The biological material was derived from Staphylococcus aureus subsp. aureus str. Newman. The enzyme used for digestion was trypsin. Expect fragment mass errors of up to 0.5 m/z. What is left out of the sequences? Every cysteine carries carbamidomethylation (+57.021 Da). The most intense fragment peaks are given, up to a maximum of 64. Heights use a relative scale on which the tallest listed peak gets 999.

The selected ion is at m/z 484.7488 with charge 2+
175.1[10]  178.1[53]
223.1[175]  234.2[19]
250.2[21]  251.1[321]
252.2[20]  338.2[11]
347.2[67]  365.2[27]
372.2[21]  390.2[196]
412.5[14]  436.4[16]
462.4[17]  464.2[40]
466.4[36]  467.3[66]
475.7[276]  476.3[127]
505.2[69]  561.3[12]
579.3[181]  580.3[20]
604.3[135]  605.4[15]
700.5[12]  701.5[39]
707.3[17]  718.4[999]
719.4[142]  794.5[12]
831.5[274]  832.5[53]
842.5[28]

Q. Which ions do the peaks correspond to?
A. 175.1: y1, 223.1: a2, 251.1: b2, 347.2: b3-H2O, 365.2: b3, 372.2: y3-H2O, 390.2: y3, 464.2: b4, 475.7: p-H2O²⁺, 505.2: y4, 561.3: b5-H2O, 579.3: b5, 580.3: b5 M+1, 604.3: y5, 605.4: y5 M+1, 701.5: y6-NH3, 707.3: b6, 718.4: y6, 719.4: y6 M+1, 831.5: y7, 832.5: y7 M+1

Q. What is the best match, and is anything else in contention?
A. HLNVDQSR
Assignment confidence: 99%
Other candidates: none